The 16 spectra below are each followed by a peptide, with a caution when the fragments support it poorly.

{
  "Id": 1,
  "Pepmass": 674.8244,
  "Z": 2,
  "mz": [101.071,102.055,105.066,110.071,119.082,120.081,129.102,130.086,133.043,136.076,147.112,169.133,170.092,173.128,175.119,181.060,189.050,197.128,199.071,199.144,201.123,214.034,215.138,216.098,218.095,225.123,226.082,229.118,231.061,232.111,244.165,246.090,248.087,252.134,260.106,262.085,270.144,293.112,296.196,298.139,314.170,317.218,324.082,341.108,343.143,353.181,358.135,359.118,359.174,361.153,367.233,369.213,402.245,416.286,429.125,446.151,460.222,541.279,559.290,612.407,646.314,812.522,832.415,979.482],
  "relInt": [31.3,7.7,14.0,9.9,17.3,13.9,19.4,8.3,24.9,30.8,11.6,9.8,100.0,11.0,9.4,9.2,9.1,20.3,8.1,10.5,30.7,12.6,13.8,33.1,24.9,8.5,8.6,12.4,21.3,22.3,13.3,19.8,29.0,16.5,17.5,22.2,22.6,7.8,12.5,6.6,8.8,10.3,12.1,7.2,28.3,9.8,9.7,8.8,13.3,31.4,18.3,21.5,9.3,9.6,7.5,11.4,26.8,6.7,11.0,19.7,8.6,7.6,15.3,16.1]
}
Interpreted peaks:
361.153 b_3
101.071 imm Q
201.123 b_2
248.087 y_2
343.143 b_3-H2O
460.222 b_4
133.043 imm C(cam)
231.061 y_2-NH3
359.174 int C(cam)VV
446.151 y_4-NH3
559.290 b_5
173.128 a_2
358.135 y_3-H2O
314.170 int VVD
359.118 y_3-NH3
541.279 b_5-H2O
Call: VTC(cam)VVVDISQND (0.85) / none of these (0.15)
Explained intensity: 29% | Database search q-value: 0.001 | Residues the ladder does not order: V1-T2, V6-Q10, N11-D12

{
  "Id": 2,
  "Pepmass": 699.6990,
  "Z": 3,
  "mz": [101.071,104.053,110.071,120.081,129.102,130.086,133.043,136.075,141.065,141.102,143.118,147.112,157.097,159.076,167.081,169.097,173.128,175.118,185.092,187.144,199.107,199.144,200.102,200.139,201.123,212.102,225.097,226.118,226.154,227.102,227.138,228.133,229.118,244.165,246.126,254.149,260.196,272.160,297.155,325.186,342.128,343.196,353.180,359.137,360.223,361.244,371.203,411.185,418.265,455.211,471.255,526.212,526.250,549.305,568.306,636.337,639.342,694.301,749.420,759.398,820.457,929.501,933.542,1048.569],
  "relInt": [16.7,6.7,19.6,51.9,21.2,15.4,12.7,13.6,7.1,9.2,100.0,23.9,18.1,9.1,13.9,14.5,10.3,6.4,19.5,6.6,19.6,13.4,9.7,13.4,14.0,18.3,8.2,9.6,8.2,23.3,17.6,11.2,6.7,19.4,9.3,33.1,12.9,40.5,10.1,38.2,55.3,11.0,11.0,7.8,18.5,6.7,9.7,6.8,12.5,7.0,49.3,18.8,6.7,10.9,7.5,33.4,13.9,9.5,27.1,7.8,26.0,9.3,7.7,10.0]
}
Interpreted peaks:
143.118 a_1
342.128 int PED
471.255 b_4
272.160 b_2
325.186 b_3-H2O
636.337 y_6
254.149 b_2-H2O
749.420 y_7
820.457 y_8
147.112 y_1
227.102 int PE
129.102 y_1-H2O
199.107 int PE-CO
185.092 int PS
244.165 a_2
526.212 int PSPED
157.097 int PS-CO
101.071 imm Q
130.086 y_1-NH3
169.097 int PA
201.123 y_4-NH3++
639.342 b_6
167.081 int PS-H2O
260.196 y_2
418.265 y_4
353.180 int PAPS
343.196 b_3
549.305 y_5
297.155 int AQP
1048.569 y_10
200.102 int AQ
226.118 int QP
141.102 int PA-CO
159.076 int GT
933.542 y_9
568.306 b_5
141.065 int GT-H2O
455.211 int PEDL
411.185 int PSPE
526.250 int PEDLA
104.053 imm M
229.118 int DL
361.244 y_3
Call: (cam)-LTAQPAPSPEDLALSMGTIK (0.75) / none of these (0.25)

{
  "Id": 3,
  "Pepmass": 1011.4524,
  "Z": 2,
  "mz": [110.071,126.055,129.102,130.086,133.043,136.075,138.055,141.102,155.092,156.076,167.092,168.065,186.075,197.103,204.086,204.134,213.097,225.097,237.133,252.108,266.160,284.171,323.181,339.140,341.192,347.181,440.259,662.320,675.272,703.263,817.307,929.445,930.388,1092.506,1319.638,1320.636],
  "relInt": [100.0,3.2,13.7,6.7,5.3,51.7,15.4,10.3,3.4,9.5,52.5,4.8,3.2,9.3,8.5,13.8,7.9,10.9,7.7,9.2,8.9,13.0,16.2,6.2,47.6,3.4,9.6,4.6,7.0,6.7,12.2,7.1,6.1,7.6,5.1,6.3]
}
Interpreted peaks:
110.071 imm H
136.075 imm Y
341.192 y_2
323.181 y_2-H2O
129.102 y_1-H2O
817.307 b_7
225.097 int SH
440.259 y_3
197.103 int SH-CO
252.108 int HN
1092.506 y_8
929.445 y_7
675.272 a_6
703.263 b_6
130.086 y_1-NH3
1320.636 y_10 13C
339.140 int SHN
930.388 b_8
133.043 imm C(cam)
1319.638 y_10
Call: ADYESHNLYTC(cam)EVVH(cam)K (0.35) / none of these (0.65)

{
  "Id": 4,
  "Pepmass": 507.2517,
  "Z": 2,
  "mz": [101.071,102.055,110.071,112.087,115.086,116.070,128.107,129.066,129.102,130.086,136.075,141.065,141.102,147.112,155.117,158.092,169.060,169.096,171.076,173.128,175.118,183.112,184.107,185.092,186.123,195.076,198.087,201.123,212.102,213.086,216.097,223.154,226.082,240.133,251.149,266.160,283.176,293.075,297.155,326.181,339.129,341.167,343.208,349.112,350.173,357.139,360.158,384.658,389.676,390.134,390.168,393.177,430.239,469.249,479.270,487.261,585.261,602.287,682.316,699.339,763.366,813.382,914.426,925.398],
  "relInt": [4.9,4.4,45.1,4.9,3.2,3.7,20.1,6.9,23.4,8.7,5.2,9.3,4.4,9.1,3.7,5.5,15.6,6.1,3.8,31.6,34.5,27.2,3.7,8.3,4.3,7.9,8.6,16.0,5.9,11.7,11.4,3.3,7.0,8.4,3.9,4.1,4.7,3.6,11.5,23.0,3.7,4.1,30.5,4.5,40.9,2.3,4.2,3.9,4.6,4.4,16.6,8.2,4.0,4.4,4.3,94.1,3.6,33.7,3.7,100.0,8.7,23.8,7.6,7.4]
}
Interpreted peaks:
699.339 y_7
487.261 y_5
350.173 y_7++
175.118 y_1
602.287 y_6
173.128 a_2
343.208 y_3
183.112 b_2-H2O
813.382 y_8
326.181 y_3-NH3
201.123 b_2
213.086 int PD
297.155 b_3-H2O
216.097 int TN
198.087 int TN-H2O
185.092 int SP
914.426 y_9
169.096 int PA
212.102 int NP
158.092 y_1-NH3
112.087 imm R-NH3
469.249 y_5-H2O
141.102 int PA-CO
341.167 y_7-H2O++
430.239 y_4
184.107 int NP-CO
682.316 y_7-NH3
585.261 y_6-NH3
357.139 int PDGS
Call: VTNPDGSPAR (0.99)
Explained intensity: 67% | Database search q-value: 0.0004 | Residues the ladder does not order: P8-A9

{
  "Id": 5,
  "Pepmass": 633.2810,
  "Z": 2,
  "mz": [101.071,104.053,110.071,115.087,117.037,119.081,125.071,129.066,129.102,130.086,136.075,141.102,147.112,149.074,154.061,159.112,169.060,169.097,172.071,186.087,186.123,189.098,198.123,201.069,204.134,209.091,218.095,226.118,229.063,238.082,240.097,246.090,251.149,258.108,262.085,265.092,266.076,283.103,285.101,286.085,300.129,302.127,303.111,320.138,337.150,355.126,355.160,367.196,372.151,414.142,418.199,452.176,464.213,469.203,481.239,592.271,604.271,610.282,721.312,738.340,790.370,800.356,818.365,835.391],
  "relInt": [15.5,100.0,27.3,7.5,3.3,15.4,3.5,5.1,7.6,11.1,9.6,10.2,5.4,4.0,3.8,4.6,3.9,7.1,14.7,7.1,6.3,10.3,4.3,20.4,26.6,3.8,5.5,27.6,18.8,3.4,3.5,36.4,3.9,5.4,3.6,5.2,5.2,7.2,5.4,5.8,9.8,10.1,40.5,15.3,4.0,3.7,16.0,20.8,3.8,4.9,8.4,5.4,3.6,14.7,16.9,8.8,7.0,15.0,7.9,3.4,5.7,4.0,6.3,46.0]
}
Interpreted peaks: -
Call: none found

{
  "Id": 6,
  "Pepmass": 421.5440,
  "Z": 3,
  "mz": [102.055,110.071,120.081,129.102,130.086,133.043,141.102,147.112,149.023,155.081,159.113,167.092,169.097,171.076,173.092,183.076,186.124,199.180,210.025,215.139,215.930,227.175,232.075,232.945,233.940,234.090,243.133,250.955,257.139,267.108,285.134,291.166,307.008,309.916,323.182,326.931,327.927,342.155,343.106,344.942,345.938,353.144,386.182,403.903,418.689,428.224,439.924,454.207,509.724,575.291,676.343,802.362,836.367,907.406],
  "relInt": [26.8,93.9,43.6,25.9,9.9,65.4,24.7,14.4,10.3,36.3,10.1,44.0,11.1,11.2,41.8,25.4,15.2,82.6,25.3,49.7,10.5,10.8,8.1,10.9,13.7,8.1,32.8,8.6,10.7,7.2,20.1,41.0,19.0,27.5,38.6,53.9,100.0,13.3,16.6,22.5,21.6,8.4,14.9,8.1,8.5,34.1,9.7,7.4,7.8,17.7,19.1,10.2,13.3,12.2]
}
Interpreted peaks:
110.071 imm H
199.180 a_2
133.043 imm C(cam)
120.081 imm F
291.166 y_2
428.224 y_3
102.055 imm E
676.343 y_5
575.291 y_4
386.182 int TFH
836.367 y_6
907.406 y_7
227.175 b_2
418.689 y_6++
509.724 y_8-H2O++
454.207 y_7++
Call: LLEAC(cam)TFHK(cam)S (0.55) / LLEAC(cam)TFH(cam)KS (0.20) / none of these (0.25)
Same sequence; the site is what is uncertain.

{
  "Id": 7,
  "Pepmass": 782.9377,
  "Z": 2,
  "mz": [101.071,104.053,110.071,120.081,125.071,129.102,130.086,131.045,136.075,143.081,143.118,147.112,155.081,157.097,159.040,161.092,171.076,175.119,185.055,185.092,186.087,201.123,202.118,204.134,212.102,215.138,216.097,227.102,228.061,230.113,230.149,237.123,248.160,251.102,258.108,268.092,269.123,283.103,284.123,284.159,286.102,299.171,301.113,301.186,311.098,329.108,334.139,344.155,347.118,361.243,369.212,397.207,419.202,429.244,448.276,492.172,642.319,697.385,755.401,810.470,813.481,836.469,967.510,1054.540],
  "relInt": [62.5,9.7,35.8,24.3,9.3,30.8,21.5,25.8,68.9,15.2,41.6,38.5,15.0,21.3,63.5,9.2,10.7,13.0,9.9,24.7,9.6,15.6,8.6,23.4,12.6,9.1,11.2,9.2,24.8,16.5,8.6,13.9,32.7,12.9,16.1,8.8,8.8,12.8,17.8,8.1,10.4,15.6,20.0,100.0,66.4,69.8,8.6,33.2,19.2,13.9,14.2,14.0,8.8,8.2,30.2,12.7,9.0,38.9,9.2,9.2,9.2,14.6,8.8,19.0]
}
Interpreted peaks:
301.186 y_3
101.071 a_1
697.385 y_7
147.112 y_1
344.155 b_4
129.102 y_1-H2O
204.134 y_2
130.086 y_1-NH3
284.123 int PEG
230.113 b_2
299.171 int LGQ
397.207 int LPEG
212.102 b_2-H2O
216.097 int TGG
755.401 b_8
810.470 y_8
642.319 b_7
269.123 b_3-H2O
202.118 a_2
284.159 y_3-NH3
Call: (cam)-ATGGLGQLLPEGLPGK (0.75) / none of these (0.25)

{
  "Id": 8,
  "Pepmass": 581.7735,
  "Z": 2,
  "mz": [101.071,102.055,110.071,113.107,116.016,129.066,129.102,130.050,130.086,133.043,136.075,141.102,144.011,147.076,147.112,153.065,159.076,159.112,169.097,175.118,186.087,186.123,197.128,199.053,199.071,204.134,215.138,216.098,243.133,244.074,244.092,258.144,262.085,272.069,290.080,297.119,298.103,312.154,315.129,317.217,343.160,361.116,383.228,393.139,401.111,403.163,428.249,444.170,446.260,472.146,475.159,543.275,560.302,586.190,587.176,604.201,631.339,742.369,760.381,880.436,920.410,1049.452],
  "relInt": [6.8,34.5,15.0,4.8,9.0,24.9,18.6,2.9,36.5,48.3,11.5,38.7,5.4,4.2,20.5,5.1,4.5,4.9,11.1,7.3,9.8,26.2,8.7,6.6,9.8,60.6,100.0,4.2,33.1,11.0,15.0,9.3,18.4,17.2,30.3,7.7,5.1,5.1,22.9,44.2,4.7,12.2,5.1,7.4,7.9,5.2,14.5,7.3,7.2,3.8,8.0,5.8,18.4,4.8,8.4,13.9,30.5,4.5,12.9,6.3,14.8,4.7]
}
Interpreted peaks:
215.138 a_2
133.043 imm C(cam)
130.086 y_1-NH3
102.055 imm E
243.133 b_2
631.339 y_5
315.129 int EAN
147.112 y_1
129.102 y_1-H2O
560.302 y_4
920.410 y_7
428.249 y_3-H2O
760.381 y_6
361.116 int C(cam)EA
475.159 int C(cam)EAN
297.119 int EAN-H2O
446.260 y_3
543.275 y_4-NH3
403.163 b_3
1049.452 y_8
742.369 y_6-H2O
Call: LEC(cam)EANE(cam)IK (0.35) / LEC(cam)EANEIK(cam) (0.15) / none of these (0.50)
Same sequence; the site is what is uncertain.

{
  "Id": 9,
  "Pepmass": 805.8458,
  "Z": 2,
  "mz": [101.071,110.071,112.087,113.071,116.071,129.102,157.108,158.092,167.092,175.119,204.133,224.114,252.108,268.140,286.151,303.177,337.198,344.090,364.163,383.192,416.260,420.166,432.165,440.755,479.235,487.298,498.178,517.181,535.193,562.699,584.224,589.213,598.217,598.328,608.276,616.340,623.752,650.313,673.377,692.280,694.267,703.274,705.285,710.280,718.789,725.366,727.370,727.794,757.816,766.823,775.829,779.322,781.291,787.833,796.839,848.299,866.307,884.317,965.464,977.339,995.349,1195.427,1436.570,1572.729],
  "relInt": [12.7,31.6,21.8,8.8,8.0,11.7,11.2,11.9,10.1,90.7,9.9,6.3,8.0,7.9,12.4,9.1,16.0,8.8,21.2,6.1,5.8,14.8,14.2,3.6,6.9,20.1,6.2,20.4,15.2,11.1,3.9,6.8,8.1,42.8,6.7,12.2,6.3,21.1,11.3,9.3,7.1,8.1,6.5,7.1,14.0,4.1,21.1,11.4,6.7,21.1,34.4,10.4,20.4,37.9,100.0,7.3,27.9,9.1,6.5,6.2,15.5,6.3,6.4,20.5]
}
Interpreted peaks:
796.839 precursor-H2O++
175.119 y_1
598.328 y_5-H2O
110.071 imm H
866.307 b_9
112.087 imm R-NH3
727.370 y_6-H2O
487.298 y_4
995.349 b_10
718.789 b_14++
101.071 imm Q
286.151 y_2-NH3
616.340 y_5
158.092 y_1-NH3
157.108 y_1-H2O
562.699 b_11++
692.280 y_12++
303.177 y_2
598.217 b_12++
252.108 int GGH
848.299 b_9-H2O
710.280 b_14-NH3++
479.235 b_6
589.213 b_12-H2O++
965.464 y_8
1436.570 b_14
623.752 y_11++
1195.427 b_12
498.178 b_10++
977.339 b_10-H2O
416.260 y_3
Call: IGGHGGEYGEEALQR, carrying a calcium ion in place of two protons (+37.947 Da) at an undetermined site (0.90)

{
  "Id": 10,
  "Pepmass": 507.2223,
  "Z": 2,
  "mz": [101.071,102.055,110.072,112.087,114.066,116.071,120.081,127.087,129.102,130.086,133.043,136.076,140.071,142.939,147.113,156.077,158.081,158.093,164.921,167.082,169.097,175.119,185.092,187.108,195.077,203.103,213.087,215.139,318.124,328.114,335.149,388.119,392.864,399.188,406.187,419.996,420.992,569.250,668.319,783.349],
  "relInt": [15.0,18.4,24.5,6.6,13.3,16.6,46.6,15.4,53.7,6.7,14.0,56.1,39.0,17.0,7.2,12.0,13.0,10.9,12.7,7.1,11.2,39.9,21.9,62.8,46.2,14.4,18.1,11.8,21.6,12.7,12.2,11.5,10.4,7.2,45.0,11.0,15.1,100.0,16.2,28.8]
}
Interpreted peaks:
569.250 y_4
136.076 imm Y
406.187 y_3
175.119 y_1
783.349 y_6
102.055 a_1
213.087 b_2-H2O
668.319 y_5
203.103 a_2
133.043 imm C(cam)
328.114 b_3-H2O
335.149 y_2
158.093 y_1-NH3
112.087 imm R-NH3
Call: ETDVYAC(cam)R (0.99)
Explained intensity: 43% | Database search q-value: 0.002 | Organism: Rattus norvegicus | Residues the ladder does not order: E1-T2

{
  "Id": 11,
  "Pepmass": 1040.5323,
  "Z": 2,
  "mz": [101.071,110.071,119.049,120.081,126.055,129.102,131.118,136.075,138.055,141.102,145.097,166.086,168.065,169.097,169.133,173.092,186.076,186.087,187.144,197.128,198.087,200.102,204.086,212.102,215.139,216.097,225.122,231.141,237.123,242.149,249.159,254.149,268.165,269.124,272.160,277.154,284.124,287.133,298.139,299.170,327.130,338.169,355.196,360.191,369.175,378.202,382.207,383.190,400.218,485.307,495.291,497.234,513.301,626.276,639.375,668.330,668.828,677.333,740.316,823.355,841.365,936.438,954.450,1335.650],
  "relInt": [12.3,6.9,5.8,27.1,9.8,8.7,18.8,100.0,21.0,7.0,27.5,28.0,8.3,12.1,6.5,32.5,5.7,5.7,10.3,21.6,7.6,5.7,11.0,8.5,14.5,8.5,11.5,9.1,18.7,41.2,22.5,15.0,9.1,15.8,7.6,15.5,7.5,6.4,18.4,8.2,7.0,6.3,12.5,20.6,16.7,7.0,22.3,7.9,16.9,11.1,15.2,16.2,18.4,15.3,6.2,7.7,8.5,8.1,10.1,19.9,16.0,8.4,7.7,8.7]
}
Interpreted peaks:
136.075 imm Y
242.149 b_2
166.086 y_1
120.081 imm F
382.207 b_4-H2O
360.191 int TLY-H2O
237.123 y_2
513.301 b_5
298.139 int PAE
400.218 b_4
369.175 int PAEA
497.234 int PAEAQ
269.124 int QGT-H2O
626.276 int PAEAQE
495.291 b_5-H2O
254.149 int GTL-H2O
101.071 imm Q
225.122 b_2-NH3
485.307 a_5
1335.650 b_13-H2O
299.170 b_3
383.190 b_4-NH3
272.160 int GTL
378.202 int TLY
287.133 int QGT
338.169 y_3
Call: LQGTLPAEAQENTLYLTAF (0.90)
Explained intensity: 53% | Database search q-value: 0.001 | Residues the ladder does not order: L1-Q2, P6-L16

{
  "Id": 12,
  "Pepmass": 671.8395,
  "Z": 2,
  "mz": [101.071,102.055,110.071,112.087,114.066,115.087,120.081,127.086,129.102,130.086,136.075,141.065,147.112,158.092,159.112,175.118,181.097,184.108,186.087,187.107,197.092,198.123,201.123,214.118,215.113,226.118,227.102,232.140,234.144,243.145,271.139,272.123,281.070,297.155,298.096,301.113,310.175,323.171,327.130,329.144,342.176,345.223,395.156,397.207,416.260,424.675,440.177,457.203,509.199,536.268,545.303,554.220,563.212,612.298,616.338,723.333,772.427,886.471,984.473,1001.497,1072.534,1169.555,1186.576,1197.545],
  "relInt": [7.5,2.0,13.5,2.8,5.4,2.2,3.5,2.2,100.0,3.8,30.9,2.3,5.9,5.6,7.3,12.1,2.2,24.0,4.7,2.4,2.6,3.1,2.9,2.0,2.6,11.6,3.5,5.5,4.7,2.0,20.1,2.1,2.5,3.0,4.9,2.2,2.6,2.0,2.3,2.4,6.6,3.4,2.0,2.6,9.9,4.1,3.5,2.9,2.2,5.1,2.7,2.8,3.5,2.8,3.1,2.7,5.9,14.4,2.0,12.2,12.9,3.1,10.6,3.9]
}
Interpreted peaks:
129.102 a_1
271.139 b_2
886.471 y_9
1072.534 y_11
1001.497 y_10
175.118 y_1
1186.576 y_12
416.260 y_4
342.176 b_3
772.427 y_8
158.092 y_1-NH3
232.140 y_2
186.087 int NA
440.177 b_4-NH3
345.223 y_3
616.338 y_6
1169.555 y_12-NH3
457.203 b_4
112.087 imm R-NH3
554.220 b_5-NH3
545.303 y_5
215.113 y_2-NH3
329.144 int DNV
301.113 int NAD
272.123 int AEA
214.118 int NV
984.473 y_10-NH3
243.145 a_2
102.055 imm E
Call: (cam)-VNADNVGAEALGR (0.80) / none of these (0.20)

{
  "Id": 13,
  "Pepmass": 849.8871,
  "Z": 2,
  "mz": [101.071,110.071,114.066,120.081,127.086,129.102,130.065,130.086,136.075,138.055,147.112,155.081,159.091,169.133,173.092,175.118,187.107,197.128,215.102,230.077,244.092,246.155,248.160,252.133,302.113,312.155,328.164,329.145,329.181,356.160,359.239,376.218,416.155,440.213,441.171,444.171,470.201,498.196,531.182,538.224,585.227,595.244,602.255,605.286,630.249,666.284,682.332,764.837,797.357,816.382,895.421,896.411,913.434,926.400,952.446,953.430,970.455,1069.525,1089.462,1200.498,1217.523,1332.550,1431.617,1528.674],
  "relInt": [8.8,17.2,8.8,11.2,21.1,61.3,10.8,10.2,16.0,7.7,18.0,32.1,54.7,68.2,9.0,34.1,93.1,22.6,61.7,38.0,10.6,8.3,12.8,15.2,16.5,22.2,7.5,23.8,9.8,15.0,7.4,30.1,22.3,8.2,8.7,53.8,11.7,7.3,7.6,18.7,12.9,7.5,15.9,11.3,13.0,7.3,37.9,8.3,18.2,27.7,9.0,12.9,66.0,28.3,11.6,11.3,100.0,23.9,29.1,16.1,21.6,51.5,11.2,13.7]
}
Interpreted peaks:
970.455 y_10
187.107 a_2
913.434 y_9
215.102 b_2
129.102 y_1-H2O
159.091 imm W
444.171 b_4
230.077 int ND
155.081 int GP
376.218 y_4
816.382 y_8
1069.525 y_11
329.145 b_3
416.155 int NDW
127.086 int GP-CO
538.224 int PPNNN(deam)
147.112 y_1
302.113 int DW
602.255 a_5
252.133 int GPP
630.249 b_5
896.411 y_9-NH3
248.160 y_2
952.446 y_10-H2O
953.430 y_10-NH3
605.286 y_6
244.092 int N(deam)GA
130.086 y_1-NH3
173.092 int AT
895.421 y_9-H2O
441.171 int PNNN(deam)
595.244 int PPNNN(deam)G
498.196 int PNNN(deam)G
Call: DVNDWVGPPNNN(deam)GATK (0.85) / DVNDWVGPPNN(deam)NGATK (0.10)
Same sequence; the site is what is uncertain.
Explained intensity: 62% | Residues the ladder does not order: D1-V2, P9-N10, N11-N12, G13-A14

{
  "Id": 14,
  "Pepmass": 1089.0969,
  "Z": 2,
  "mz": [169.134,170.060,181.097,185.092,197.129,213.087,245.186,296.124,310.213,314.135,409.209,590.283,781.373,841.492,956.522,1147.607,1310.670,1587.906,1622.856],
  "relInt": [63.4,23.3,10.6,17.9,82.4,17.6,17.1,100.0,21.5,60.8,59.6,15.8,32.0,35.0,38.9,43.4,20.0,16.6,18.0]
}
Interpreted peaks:
296.124 b_3-H2O
197.129 int PV
169.134 int PV-CO
314.135 b_3
409.209 b_4-H2O
956.522 b_8
310.213 int PVI
185.092 a_2
213.087 b_2
245.186 y_2
1587.906 y_15
590.283 b_5
Call: DPTIYPLRPPPSLSSDPVII (0.90)
Explained intensity: 74% | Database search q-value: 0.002 | Organism: Rattus norvegicus | Residues the ladder does not order: D1-P2, I4-Y5, P6-R8, P9-V18

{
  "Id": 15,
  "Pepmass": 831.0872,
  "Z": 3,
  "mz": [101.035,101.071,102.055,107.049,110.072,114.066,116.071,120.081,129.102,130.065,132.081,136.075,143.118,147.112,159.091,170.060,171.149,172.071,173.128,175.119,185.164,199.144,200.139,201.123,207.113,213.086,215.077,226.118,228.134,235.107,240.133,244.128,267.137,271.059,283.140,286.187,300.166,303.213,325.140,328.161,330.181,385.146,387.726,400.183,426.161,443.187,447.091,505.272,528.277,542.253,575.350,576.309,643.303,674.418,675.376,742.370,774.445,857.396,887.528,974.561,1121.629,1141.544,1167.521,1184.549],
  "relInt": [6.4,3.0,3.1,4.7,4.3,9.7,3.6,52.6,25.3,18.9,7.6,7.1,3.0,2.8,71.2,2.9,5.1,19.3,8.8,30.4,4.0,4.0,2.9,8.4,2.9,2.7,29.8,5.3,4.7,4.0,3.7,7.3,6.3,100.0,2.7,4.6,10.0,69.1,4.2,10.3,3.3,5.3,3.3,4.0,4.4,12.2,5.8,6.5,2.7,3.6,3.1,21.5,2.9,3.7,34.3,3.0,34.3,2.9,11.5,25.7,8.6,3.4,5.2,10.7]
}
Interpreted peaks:
159.091 imm W
303.213 y_2
120.081 imm F
675.376 y_6
774.445 y_7
175.119 y_1
215.077 b_2
974.561 y_9
576.309 y_5
172.071 int NG
443.187 b_4
887.528 y_8
1184.549 b_11
328.161 b_3
300.166 a_3
173.128 int SI-CO
1121.629 y_10
201.123 int SI
244.128 int DK
505.272 y_4
101.035 b_1
1167.521 b_11-NH3
171.149 int VV-CO
228.134 int NL
286.187 y_2-NH3
426.161 b_4-NH3
199.144 int VV
400.183 int LNGD
235.107 int FS
542.253 b_5
387.726 y_7++
207.113 int FS-CO
200.139 int NL-CO
Call: (carb)-GNLDVDKLNGDWFSIVVASDKR (0.85) / none of these (0.15)
Explained intensity: 67% | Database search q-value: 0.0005 | Residues the ladder does not order: D6-D11, S19-D20

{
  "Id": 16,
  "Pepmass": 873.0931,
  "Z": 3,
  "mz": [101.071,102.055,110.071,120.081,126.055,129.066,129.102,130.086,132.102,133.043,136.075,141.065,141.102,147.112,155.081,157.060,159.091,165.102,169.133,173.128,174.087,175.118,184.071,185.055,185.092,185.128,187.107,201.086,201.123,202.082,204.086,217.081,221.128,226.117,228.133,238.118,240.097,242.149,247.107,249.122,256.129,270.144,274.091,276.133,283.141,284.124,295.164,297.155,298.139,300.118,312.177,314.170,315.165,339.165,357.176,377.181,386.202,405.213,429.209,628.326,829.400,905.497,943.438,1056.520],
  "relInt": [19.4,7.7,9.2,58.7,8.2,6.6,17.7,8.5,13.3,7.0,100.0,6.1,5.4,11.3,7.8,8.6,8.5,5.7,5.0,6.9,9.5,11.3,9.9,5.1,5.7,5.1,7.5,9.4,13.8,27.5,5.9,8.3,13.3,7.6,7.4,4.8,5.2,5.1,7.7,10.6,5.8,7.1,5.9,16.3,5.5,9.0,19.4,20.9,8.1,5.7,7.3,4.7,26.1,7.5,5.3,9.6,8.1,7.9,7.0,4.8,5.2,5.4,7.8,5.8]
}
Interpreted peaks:
136.075 imm Y
120.081 imm F
202.082 b_2
315.165 b_3
297.155 b_3-H2O
101.071 imm Q
295.164 y_2
276.133 int FQ
201.123 int SI
221.128 int TF-CO
132.102 y_1
249.122 int TF
184.071 b_2-H2O
377.181 int TFQ
174.087 a_2
201.086 int AE
217.081 int SE
298.139 b_3-NH3
386.202 b_4
405.213 y_3-H2O
943.438 b_9
102.055 imm E
339.165 int ELN-H2O
187.107 int SV
228.133 int LN
429.209 int LNSN
173.128 int SI-CO
1056.520 b_10
357.176 int ELN
829.400 b_8
185.128 int IA
185.055 b_2-NH3
628.326 b_6
314.170 int IAE
Call: NSIAELNSNINSVSETSSVTFQYL (0.90)
Explained intensity: 69% | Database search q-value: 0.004 | Organism: Rattus norvegicus | Residues the ladder does not order: N1-S2, E5-L6, N7-S8, N11-Q22

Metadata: Sample source (organism): Rattus norvegicus. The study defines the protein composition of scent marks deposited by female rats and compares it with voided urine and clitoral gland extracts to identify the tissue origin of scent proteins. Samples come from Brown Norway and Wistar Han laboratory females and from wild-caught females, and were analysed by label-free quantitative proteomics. The proteins were cleaved with trypsin.